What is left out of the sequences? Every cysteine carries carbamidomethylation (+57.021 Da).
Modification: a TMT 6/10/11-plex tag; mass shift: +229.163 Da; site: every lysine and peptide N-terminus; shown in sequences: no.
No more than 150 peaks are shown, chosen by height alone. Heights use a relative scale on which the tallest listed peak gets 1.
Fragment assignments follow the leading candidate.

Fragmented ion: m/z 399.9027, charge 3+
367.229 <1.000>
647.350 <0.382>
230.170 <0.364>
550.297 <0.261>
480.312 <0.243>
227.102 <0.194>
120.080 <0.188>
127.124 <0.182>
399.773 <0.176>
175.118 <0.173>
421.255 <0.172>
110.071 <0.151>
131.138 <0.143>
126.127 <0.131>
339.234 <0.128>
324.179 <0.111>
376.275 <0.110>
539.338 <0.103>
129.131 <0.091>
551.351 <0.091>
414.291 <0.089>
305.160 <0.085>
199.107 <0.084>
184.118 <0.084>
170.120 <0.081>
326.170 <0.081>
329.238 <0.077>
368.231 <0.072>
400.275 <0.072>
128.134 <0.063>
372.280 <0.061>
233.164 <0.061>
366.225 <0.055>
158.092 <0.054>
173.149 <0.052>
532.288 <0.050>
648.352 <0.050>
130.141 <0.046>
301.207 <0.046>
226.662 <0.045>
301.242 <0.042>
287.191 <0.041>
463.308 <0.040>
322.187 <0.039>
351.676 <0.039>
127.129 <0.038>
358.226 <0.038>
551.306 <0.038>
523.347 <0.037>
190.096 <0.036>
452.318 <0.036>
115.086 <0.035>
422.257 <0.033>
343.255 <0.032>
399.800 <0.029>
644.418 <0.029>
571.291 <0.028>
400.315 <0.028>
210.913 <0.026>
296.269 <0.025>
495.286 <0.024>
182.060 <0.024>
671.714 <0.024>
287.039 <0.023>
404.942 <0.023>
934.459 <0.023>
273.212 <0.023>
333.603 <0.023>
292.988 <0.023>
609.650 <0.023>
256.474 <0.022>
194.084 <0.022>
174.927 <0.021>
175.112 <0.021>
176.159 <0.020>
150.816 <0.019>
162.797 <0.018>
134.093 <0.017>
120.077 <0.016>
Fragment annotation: 110.071 is immonium H, 120.080 is immonium F, 126.127 is tag reporter, 127.124 is tag reporter, 127.129 is tag reporter, 128.134 is tag reporter, 129.131 is tag reporter, 130.141 is tag reporter, 131.138 is tag reporter, 158.092 is y1-17, 175.118 is y1, 184.118 is b1^2+, 199.107 is PE-28 internal, 227.102 is PE internal, 230.170 is whole tag, 305.160 is y2-17, 322.187 is y2, 324.179 is y5^2+, 326.170 is PEV internal, 339.234 is a1, 367.229 is b1, 368.231 is b1 iso1, 421.255 is y3, 422.257 is y3 iso1, 452.318 is a2, 480.312 is b2, 532.288 is y4-18, 550.297 is y4, 551.306 is y4 iso1, 551.351 is b3, 647.350 is y5, 648.352 is y5 iso1
Interpretation: HLAPEVFR
Chance of being right: 0.99
Alternatives: none
Formula: C53[13C]4H89N14[15N]O13 | Theoretical neutral mass: 1196.6869 Da | Matched intensity: 71% | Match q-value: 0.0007 | Protein: Actin binding LIM protein 1 (ABLIM1, A0ABI7WTD5) | Position in protein: 795-802 | Observed mass: 1196.686 Da | Order not fixed by the main ion series: none

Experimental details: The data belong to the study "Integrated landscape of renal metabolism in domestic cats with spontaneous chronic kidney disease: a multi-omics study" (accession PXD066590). The sample was obtained from Felis catus. Experimental condition: material: kidney medulla. Cleavage enzyme: trypsin. The experiment used Orbitrap Fusion Lumos as its mass spectrometer.